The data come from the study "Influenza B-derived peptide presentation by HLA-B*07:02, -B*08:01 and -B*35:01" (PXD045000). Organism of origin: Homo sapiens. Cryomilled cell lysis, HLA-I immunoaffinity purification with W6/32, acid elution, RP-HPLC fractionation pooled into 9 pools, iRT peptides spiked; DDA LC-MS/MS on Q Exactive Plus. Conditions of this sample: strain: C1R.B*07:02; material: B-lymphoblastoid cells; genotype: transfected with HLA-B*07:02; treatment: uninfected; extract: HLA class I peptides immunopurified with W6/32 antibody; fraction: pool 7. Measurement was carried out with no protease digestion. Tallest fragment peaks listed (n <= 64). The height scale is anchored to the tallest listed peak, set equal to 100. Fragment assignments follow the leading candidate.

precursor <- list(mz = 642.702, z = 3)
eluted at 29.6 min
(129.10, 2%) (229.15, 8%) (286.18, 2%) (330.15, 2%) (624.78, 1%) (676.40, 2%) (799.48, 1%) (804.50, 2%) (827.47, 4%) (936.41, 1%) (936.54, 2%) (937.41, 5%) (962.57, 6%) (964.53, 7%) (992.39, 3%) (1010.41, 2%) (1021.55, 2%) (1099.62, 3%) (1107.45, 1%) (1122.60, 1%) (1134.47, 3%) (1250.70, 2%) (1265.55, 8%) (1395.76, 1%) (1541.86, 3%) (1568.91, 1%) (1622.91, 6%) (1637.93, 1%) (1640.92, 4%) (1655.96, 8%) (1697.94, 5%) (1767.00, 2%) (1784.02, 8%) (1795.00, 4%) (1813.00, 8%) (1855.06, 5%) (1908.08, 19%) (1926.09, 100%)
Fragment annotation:
parent: 1926.09
y15: 1655.96
y16: 1784.02
y2: 229.15
b9: 964.53
y9: 962.57
b15-H2O: 1622.91
y17: 1855.06
b16: 1697.94
b15: 1640.92
b17: 1795.00
b8: 827.47
b14: 1541.86
y10: 1099.62
y6: 676.40
a9: 936.54
b10: 1021.55
y16-NH3: 1767.00
y7: 804.50
b12: 1250.70
y3: 286.18
b11: 1122.60
b13-H2O: 1395.76
y15-H2O: 1637.93
y14: 1568.91
Best candidate: AAQSLRSLHGTKYKVGPI
Posterior probability: 99%
Next best: none
Elemental formula: C86H144N26O24
Calculated monoisotopic mass: 1925.0847 Da
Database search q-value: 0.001
Precursor neutral mass: 1925.084 Da
Order not shown by the fragments: L5-L8, Y13-K14